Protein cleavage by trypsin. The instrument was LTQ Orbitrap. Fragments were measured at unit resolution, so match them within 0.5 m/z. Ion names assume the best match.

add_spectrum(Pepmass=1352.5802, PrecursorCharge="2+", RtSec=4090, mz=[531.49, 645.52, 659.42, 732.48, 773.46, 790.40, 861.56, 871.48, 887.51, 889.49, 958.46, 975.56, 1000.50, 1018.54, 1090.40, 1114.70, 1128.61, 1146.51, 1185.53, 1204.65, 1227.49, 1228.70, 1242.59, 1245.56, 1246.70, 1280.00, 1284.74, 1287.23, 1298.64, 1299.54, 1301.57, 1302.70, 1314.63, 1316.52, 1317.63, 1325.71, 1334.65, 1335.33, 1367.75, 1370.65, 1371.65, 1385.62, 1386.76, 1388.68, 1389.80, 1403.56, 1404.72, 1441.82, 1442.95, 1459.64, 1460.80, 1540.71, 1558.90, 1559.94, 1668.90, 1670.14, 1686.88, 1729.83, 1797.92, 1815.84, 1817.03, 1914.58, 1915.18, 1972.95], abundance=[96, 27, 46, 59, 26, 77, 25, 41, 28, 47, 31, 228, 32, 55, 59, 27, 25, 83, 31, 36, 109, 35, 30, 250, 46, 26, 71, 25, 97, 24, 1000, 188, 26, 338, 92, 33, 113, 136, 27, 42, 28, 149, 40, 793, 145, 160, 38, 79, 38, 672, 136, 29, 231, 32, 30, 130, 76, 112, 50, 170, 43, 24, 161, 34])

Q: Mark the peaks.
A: 531.49 [y5], 645.52 [y6], 732.48 [y7], 790.40 [b7], 871.48 [b8-H2O], 889.49 [b8], 975.56 [y9], 1000.50 [b9-H2O], 1018.54 [b9], 1090.40 [y10], 1128.61 [b10-H2O], 1146.51 [b10], 1204.65 [y11], 1227.49 [b11-H2O], 1245.56 [b11], 1246.70 [b11 isotope], 1284.74 [y12-NH3], 1287.23 [y24(2+)], 1298.64 [b12-H2O], 1301.57 [y12], 1302.70 [y12 isotope], 1316.52 [b12], 1317.63 [b12 isotope], 1370.65 [y13-H2O], 1385.62 [b13-H2O], 1388.68 [y13], 1389.80 [y13 isotope], 1403.56 [b13], 1404.72 [b13 isotope], 1441.82 [y14-H2O], 1442.95 [y14-H2O isotope], 1459.64 [y14], 1460.80 [y14 isotope], 1540.71 [y15-H2O], 1558.90 [y15], 1559.94 [y15 isotope], 1668.90 [y16-H2O], 1686.88 [y16], 1729.83 [b16], 1797.92 [y17-H2O], 1815.84 [y17], 1817.03 [y17 isotope], 1915.18 [y18], 1972.95 [b18]

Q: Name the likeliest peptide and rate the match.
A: MPEDTTDVEQVASPNDNESNPSEAK (confidence 99%)

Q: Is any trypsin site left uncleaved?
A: The peptide contains none.

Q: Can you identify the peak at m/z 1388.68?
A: m/z 1388.68 corresponds to y13, i.e. the last 13 residues (SPNDNESNPSEAK), charge 1+.